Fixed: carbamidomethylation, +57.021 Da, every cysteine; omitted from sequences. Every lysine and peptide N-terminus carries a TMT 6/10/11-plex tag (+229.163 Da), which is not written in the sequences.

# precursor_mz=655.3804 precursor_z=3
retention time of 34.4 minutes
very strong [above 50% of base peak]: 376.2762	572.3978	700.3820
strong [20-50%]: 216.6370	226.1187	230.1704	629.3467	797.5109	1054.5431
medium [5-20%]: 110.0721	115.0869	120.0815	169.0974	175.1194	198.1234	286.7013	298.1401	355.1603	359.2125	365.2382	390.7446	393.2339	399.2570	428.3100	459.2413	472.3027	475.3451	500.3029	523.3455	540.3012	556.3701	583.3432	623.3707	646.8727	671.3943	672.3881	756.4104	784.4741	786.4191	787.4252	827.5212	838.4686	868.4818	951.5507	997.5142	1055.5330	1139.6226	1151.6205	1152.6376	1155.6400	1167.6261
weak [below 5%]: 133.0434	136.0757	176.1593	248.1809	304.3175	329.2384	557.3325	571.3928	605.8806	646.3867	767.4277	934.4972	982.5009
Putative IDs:
1. AQAEAPAEGLPQPVK, probability 99%
Elemental formula: C82[13C]8H148N20[15N]2O26; Theoretical neutral mass: 1963.1144 Da; Precursor mass error: +2.5 ppm; Cleavages seen: 10 of 14; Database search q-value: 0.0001; Stretches of unproven order: A1-A3, P6-A7, P11-Q12
Assigned peaks: 572.3978 is y(3); 376.2762 is y(1); 700.3820 is b(5); 226.1187 is int(PQ); 797.5109 is y(5); 230.1704 is whole tag; 1054.5431 is b(9); 629.3467 is b(4); 1167.6261 is b(10); 198.1234 is int(PQ-CO); 169.0974 is int(AP); 298.1401 is int(EAP); 355.1603 is int(PAEG); 286.7013 is y(3)++; 868.4818 is b(7); 997.5142 is b(8); 399.2570 is y(5)++; 672.3881 is a(5); 472.3027 is a(3); 1139.6226 is a(10); 390.7446 is y(5)-NH3++; 475.3451 is y(2); 500.3029 is b(3)

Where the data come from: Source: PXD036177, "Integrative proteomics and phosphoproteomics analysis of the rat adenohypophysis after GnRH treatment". The origin of the sample is Rattus norvegicus. Conditions of this sample: material: adenohypophysis; multiplexed conditions: negative control and GnRH (gonadorelin) treated. Peptides were produced with trypsin as the protease. Acquired on Q Exactive HF with HCD.